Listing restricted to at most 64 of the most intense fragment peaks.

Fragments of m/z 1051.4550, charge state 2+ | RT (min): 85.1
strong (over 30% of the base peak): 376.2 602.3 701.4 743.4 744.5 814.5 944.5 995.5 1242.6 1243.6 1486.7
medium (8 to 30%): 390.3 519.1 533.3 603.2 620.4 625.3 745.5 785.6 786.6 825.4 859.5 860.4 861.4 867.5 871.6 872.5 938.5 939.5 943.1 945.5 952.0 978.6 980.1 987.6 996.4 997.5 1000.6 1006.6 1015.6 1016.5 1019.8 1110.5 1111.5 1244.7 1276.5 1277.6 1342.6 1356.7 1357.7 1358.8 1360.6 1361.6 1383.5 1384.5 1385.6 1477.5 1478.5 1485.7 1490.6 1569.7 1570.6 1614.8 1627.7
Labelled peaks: 625.3 = y5, 867.5 = y7, 995.5 = y8, 1110.5 = y9, 1383.5 = y11, 1569.7 = y13, 785.6 = y13^2+, 871.6 = y15^2+, 533.3 = b5, 1477.5 = b13, 701.4 = b7-H2O, 390.3 = a4, 978.6 = b17^2+ or y8-NH3, 996.4 = y8 M+1, 1478.5 = b13 M+1, 1570.6 = y13 M+1
Interpretation: LSC[Carbamidomethyl]GDGEC[Carbamidomethyl]LDKELFC[Carbamidomethyl]NGK, 90%
PTMs: carbamidomethylation on C3, carbamidomethylation on C8 and carbamidomethylation on C15; Theoretical neutral mass: 2100.8915 Da; Mass error: +1.9 ppm; Bond coverage: 7 of 17; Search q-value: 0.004

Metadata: The material is from Drosophila melanogaster. Sample conditions: material: whole larvae; genotype: act-Gal4, Gal80ts > UAS-Ihog-RFP; treatment: RFP-Trap pull-down of Ihog-RFP; time: 18 h transgene expression; extract: RFP-Trap immunoprecipitate. Digestion was done with trypsin. The peptide ions were fragmented by CID; the mass spectrometer was LTQ Orbitrap Velos. Low-resolution MS/MS; allow 0.5 m/z on fragment masses.